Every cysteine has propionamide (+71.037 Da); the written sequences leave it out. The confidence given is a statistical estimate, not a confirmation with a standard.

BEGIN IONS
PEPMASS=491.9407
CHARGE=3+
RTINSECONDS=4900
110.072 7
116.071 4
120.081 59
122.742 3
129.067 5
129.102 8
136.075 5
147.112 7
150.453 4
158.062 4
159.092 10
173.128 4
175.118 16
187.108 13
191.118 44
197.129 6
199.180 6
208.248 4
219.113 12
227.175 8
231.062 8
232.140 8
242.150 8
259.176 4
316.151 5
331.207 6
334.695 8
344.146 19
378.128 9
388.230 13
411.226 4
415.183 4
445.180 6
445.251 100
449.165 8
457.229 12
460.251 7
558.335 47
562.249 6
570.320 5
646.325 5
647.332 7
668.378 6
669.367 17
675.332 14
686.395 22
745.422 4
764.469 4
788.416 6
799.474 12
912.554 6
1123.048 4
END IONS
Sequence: AFN(deam)DLLLQLGGVGR, probability 0.80; else AFN(deam)DILLQLGGVGR, probability 0.20
Neutral mass: 1472.800 Da
Matched peaks, assuming the first:
- immonium F, 120.081
- y1, 175.118
- a2, 191.118
- internal LL-CO, 199.180
- b2, 219.113
- internal LL, 227.175
- internal N(deam)D, 231.062
- y2, 232.140
- internal LQ, 242.150
- y3, 331.207
- internal N(deam)DL, 344.146
- internal FN(deam)D, 378.128
- y4, 388.230
- y5, 445.251
- b4, 449.165
- internal N(deam)DLL, 457.229
- y6, 558.335
- b5, 562.249
- y7-NH3, 669.367
- b6, 675.332
- y7, 686.395
- b7, 788.416
- y8, 799.474
- y9, 912.554

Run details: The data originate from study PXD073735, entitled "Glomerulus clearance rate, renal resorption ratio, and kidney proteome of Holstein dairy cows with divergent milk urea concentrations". The sample analysed here came from Bos taurus. Sample details: strain: German Holstein; material: kidney cortex and medulla; medium: total mixed ration, 15% crude protein. Protease used: trypsin. The data come from Q Exactive HF.